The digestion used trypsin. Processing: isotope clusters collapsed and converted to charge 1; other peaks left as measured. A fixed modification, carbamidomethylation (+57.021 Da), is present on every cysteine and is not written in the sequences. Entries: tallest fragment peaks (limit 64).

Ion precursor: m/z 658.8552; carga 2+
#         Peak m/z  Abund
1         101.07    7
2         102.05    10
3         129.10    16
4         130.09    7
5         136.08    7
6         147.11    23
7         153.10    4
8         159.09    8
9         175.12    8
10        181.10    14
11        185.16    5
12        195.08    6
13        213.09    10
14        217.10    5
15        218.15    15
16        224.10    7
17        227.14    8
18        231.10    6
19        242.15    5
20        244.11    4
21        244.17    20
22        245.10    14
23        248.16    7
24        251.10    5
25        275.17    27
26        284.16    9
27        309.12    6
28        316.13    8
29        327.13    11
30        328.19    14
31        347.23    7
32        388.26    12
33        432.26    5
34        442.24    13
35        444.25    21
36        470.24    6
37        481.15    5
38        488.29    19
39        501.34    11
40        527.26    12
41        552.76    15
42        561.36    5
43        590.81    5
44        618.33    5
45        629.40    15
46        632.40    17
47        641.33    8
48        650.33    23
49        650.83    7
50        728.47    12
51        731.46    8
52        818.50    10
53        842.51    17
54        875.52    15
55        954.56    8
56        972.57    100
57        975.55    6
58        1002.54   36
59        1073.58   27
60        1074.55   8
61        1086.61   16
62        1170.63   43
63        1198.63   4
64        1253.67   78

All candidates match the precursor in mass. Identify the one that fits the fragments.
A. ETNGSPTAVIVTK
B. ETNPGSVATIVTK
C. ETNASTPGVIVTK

B.

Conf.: 99%
Interpreted peaks:
147.11: y1
248.16: y2
347.23: y3
561.36: y5
632.40: y6
731.46: y7
818.50: y8
875.52: y9
972.57: y10
1086.61: y11
231.10: b2
129.10: y1-H2O
130.09: y1-NH3
954.56: y10-H2O
1170.63: y12-NH3
213.09: b2-H2O
327.13: b3-H2O
102.05: a1